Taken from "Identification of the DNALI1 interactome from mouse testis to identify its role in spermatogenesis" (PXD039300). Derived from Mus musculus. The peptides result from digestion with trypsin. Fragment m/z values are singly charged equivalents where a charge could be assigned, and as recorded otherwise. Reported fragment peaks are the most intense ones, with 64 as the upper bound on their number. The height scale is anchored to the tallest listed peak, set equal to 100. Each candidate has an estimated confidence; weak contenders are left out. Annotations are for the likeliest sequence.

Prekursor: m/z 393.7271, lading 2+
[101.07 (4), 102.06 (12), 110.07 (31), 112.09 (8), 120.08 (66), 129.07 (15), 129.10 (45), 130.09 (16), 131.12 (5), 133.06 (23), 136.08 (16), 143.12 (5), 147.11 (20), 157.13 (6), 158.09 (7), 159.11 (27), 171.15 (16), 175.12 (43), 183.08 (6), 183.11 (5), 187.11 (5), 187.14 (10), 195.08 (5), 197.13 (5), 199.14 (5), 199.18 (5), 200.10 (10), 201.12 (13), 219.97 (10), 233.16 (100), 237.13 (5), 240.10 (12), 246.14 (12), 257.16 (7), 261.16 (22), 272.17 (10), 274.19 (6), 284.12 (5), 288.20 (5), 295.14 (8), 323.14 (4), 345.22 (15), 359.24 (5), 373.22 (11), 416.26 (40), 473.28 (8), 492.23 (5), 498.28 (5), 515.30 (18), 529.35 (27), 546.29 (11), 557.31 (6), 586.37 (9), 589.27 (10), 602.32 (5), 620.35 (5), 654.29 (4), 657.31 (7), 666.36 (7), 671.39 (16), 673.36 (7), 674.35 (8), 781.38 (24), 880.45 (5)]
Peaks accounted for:
101.07 Q immonium
112.09 R-17 immonium
157.13 a2
158.09 y1-17
175.12 y1
288.20 y2
359.24 y3
602.32 y5
673.36 y6
Top hit: LADQALR (confidence 0.70); else QEIAVAR (confidence 0.10)
Precursor neutral mass: 785.440 Da